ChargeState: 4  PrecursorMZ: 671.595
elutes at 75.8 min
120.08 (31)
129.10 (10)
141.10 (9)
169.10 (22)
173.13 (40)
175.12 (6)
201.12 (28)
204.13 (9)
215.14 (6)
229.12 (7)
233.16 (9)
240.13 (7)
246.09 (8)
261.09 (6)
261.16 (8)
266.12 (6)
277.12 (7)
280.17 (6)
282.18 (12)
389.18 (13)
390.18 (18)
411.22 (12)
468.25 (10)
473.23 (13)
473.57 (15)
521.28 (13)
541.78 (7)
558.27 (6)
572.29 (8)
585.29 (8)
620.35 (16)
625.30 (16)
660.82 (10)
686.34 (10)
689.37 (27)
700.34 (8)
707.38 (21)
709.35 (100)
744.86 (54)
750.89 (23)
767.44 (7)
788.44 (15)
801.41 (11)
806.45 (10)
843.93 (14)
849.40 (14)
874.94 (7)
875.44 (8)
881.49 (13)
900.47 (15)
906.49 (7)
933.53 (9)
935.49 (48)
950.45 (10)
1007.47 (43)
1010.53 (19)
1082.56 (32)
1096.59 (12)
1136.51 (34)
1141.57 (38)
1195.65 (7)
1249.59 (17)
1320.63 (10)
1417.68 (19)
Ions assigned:
m/z 175.12: y1
m/z 585.29: y4
m/z 686.34: y5
m/z 849.40: y6
m/z 950.45: y7
m/z 1007.47: y8
m/z 1136.51: y9
m/z 1249.59: y10
m/z 625.30: y10++
m/z 1320.63: y11
m/z 660.82: y11++
m/z 1417.68: y12
m/z 709.35: y12++
m/z 473.23: y12+++
m/z 744.86: y13++
m/z 801.41: y14++
m/z 874.94: y15++
m/z 266.12: b3
m/z 521.28: b6
m/z 620.35: b7
m/z 707.38: b8
m/z 806.45: b9
m/z 935.49: b10
m/z 468.25: b10++
m/z 1082.56: b11
m/z 541.78: b11++
m/z 1195.65: b12
m/z 700.34: y12-H2O++
m/z 689.37: b8-H2O
m/z 788.44: b9-H2O
m/z 141.10: int(AP-CO)
m/z 169.10: int(AP)
m/z 201.12: int(VE-CO)
m/z 229.12: int(VE)
m/z 233.16: int(FI-CO)
m/z 240.13: int(APA)
m/z 261.16: int(FI)
m/z 277.12: int(EF)
m/z 282.18: int(IAP)
m/z 411.22: int(PALE)
m/z 120.08: imm(F)
m/z 473.57: y12+++ isotope
m/z 875.44: y15++ isotope
Suggested sequence: AGHVGVVSVEFIAPALEGTYTSHWR
How sure: confident, 99%
Competing matches: -
Mods: none; Calculated monoisotopic mass: 2682.3554 Da; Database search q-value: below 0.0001; Protein match: Next to BRCA1 gene 1 protein (NBR1, Q14596); Precursor neutral mass: 2682.351 Da; Residues whose order the peaks leave open: A1-H3, V4-V6, S22-W24

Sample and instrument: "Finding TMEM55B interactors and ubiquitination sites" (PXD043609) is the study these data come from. In terms of species, the sample is from Homo sapiens. Experimental condition: strain: U2OS; material: cells; genotype: overexpression of TMEM55B-GFP; extract: GFP immunoprecipitation, gel bands. The enzyme used for digestion was trypsin. The instrument in this experiment was Orbitrap Fusion Lumos; ions were fragmented by HCD.